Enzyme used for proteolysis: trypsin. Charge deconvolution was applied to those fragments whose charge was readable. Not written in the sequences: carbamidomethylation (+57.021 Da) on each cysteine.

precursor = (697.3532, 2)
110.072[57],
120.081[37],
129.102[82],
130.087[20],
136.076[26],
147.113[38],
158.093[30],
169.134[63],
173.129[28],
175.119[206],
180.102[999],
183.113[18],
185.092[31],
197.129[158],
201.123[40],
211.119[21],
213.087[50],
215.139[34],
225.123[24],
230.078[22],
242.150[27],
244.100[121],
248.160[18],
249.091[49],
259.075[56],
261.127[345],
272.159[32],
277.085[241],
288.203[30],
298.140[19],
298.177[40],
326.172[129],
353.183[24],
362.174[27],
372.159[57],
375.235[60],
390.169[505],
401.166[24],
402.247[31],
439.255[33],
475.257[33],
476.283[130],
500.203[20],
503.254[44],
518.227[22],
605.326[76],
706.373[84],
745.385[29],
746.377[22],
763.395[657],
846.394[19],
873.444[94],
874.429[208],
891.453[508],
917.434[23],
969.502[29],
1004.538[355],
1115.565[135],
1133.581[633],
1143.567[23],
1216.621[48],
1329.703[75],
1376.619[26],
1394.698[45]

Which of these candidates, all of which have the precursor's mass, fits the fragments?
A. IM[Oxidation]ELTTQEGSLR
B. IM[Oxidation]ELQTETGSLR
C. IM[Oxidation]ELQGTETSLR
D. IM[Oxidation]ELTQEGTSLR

C
Count the b and y ions that match: 9 for A, 10 for B, 13 for C and 10 for D.

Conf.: 0.99
Interpreted peaks:
* 158.09 = y1-NH3
* 173.13 = int(SL-CO)
* 175.12 = y1
* 183.11 = int(SL-H2O)
* 197.13 = b2-CH4SO
* 201.12 = int(SL)
* 242.15 = int(LQ)
* 249.09 = int(M[Oxidation]E-CO)
* 259.08 = int(M[Oxidation]E-H2O)
* 261.13 = b2
* 277.09 = int(M[Oxidation]E)
* 288.20 = y2
* 326.17 = b3-CH4SO
* 362.17 = a3
* 372.16 = b3-H2O
* 375.24 = y3
* 390.17 = b3
* 439.26 = b4-CH4SO
* 475.26 = a4
* 476.28 = y4
* 503.25 = b4
* 518.23 = int(M[Oxidation]ELQ)
* 605.33 = y5
* 706.37 = y6
* 745.39 = y7-H2O
* 763.40 = y7
* 873.44 = y8-H2O
* 874.43 = y8-NH3
* 891.45 = y8
* 1004.54 = y9
* 1115.57 = y10-H2O
* 1133.58 = y10
* 1216.62 = y11-CH4SO